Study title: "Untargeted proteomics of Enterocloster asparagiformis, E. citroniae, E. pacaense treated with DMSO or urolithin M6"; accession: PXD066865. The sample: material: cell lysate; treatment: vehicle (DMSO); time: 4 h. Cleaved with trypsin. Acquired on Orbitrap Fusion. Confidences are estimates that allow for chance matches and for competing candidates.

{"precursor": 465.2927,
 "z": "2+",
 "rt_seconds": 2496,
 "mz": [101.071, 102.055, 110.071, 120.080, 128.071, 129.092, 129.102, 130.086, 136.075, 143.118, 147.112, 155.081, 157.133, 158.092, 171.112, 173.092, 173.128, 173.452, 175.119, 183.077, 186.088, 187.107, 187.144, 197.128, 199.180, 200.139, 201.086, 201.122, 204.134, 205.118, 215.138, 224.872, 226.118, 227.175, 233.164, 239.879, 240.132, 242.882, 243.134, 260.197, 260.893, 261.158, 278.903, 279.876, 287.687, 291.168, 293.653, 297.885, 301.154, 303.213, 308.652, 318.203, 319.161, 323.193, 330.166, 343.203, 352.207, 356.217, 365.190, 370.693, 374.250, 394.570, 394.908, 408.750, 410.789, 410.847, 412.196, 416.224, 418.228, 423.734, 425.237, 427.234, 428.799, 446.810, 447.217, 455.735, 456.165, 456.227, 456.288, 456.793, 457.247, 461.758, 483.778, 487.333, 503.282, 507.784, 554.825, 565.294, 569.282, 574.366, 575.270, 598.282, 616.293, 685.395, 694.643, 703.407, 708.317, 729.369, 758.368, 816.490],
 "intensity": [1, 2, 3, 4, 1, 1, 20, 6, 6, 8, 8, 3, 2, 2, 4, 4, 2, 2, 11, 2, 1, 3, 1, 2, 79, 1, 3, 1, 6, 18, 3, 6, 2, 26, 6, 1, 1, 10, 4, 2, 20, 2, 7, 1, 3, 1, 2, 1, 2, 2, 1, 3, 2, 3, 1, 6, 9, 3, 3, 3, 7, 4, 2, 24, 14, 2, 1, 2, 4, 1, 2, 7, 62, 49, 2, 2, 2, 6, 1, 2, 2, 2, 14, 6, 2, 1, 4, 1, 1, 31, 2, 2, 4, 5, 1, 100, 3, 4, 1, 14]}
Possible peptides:
1. IIESIAKR, confident, 99%
Formula: C41H76N12O12
Calculated mass: 928.5706 Da
Precursor mass error: +0.3 ppm
Matched intensity: 47%
Backbone bonds with an ion: 7 of 7
Precursor neutral mass: 928.571 Da
What each peak is:
ion	m/z
y1	175.119
y2	303.213
y3	374.250
y4	487.333
y5	574.366
y5²⁺	287.687
y6	703.407
y6²⁺	352.207
y7	816.490
y7²⁺	408.750
b2	227.175
b3	356.217
y1-NH3	158.092
y6-H2O	685.395
y6-H2O²⁺	343.203
b4-H2O	425.237
a2	199.180
precursor-H2O²⁺	456.288
int(SI-CO)	173.128
int(AK)	200.139
int(SI)	201.122
int(IE-CO)	215.138
int(IE)	243.134
int(IES)	330.166
imm. E	102.055